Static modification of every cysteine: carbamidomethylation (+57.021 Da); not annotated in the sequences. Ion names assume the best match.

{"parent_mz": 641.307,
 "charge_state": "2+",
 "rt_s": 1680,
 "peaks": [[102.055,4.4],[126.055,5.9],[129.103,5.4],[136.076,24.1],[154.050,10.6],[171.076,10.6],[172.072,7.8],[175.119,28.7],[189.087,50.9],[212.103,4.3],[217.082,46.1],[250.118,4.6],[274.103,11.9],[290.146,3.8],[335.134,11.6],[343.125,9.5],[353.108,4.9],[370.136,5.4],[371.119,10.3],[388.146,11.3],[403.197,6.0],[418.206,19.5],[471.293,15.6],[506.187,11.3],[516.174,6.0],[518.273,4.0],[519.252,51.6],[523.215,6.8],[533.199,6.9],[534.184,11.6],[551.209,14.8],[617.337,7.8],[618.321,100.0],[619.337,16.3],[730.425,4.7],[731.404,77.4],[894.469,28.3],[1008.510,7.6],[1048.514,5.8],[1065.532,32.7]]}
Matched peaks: y1 +R 175.119; y2 +N[+0.9840] 290.146; y4 +GA 418.206; y5 +T 519.252; y6 +V 618.321; y7 +I 731.404; y8 +Y 894.469; y9 +N 1008.510; y10 +G 1065.532; b2 +SE 217.082; b3 +G 274.103; b4 +N 388.146; b5 +Y 551.209; y10-NH3 1048.514; b4-H2O 370.136; b4-NH3 371.119; b5-H2O 533.199; b5-NH3 534.184; a2 189.087; a5 523.215; int. GN 172.072; int. GNY 335.134; imm E 102.055; imm Y 136.076
Top hit: SEGNYIVTGAN[+0.9840]R [almost certain]
Mods: deamidation on N11
Intensity explained: 82%
Cleavages seen: 9 of 11
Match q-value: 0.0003
Measured neutral mass: 1280.599 Da

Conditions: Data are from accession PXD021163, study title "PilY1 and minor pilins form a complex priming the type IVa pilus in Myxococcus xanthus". The sample originates from Myxococcus xanthus DK 1622. Digestion protease: trypsin. Mass spectrometer: Q Exactive.